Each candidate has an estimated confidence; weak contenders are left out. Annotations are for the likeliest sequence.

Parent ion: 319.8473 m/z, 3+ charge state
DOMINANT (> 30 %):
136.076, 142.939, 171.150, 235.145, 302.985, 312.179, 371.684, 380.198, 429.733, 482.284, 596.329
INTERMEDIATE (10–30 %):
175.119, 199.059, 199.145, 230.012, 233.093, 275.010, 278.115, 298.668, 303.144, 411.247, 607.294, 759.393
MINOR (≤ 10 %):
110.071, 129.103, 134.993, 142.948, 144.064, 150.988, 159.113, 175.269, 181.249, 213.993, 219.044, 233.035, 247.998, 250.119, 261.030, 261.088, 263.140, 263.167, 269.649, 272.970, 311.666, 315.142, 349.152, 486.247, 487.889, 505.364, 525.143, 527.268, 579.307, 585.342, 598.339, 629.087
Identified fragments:
- 380.198: y6++
- 596.329: y5+
- 482.284: y4+
- 171.150: a2+
- 136.076: immonium Y
- 235.145: internal-VY-CO
- 371.684: y6-NH3++
- 312.179: y2+
- 429.733: y7++
- 411.247: y3+
- 278.115: internal-YN
- 175.119: y1+
- 298.668: y5++
- 759.393: y6+
- 199.145: b2+
- 263.140: internal-VY
- 349.152: internal-YNA
- 579.307: y5-NH3+
- 250.119: internal-YN-CO
- 110.071: immonium H
Match: VVYNAVHR
Estimated confidence: 99%
Molecular formula: C43H68N14O11
Precursor mass error: +0.9 ppm
Explained intensity: 67%
Protein match: Trafficking protein particle complex subunit 11 (TRAPPC11, Q7Z392)
Observed mass: 956.520 Da

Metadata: The sample under study is from Homo sapiens. Fragmented using HCD.